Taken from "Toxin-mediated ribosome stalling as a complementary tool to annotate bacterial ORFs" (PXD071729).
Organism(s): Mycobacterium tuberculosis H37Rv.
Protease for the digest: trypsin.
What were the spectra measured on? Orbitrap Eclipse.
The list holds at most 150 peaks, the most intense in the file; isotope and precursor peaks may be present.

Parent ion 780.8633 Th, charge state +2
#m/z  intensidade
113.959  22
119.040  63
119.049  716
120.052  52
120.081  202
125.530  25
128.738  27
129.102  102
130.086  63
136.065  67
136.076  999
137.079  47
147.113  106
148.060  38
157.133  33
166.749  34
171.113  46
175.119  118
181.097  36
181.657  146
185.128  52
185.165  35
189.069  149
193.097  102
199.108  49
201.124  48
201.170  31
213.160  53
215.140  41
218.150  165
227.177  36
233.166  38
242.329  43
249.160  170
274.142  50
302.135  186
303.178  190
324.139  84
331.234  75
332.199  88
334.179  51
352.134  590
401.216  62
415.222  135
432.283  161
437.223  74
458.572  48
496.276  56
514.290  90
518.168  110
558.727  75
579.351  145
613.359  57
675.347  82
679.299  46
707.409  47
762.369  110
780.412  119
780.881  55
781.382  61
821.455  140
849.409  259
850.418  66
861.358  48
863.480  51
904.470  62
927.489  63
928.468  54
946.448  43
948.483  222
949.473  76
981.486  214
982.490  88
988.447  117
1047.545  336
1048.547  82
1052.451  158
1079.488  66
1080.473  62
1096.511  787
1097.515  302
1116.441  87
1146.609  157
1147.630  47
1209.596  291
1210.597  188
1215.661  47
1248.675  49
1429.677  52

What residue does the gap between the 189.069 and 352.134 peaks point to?
The spacing of 163.065 matches tyrosine (Y), whose residue mass is 163.063.

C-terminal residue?
Lysine, written K.

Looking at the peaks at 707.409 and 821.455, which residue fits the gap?
The step is 114.046; asparagine (N) has residue mass 114.043 and matches it.

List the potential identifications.
MGYIDC(cam)NQFTLAK, 0.99

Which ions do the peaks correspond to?
147.113 → y1
218.150 → y2
331.234 → y3
432.283 → y4
579.351 → y5
707.409 → y6
821.455 → y7
981.486 → y8
1096.511 → y9
1209.596 → y10
1429.677 → y12
189.069 → b2
352.134 → b3
129.102 → y1-H2O
130.086 → y1-NH3
201.124 → y2-NH3
1079.488 → y9-NH3
324.139 → a3
157.133 → internal-LA-CO
185.128 → internal-LA
215.140 → internal-TL
334.179 → internal-GYI
518.168 → internal-DC(cam)NQ
120.081 → Imm-F
136.076 → Imm-Y
137.079 → Imm-Y isotope
982.490 → y8 isotope
1097.515 → y9 isotope
1210.597 → y10 isotope
Likely interfering peptide: SDVLVVVSSGSIDGAR (2+), giving y1 175.119, b3 302.135, y3 303.178, b4 415.222, b5 514.290, b6 613.359, y7 675.347, y9 849.409, y10 948.483, y11 1047.545, y12 1146.609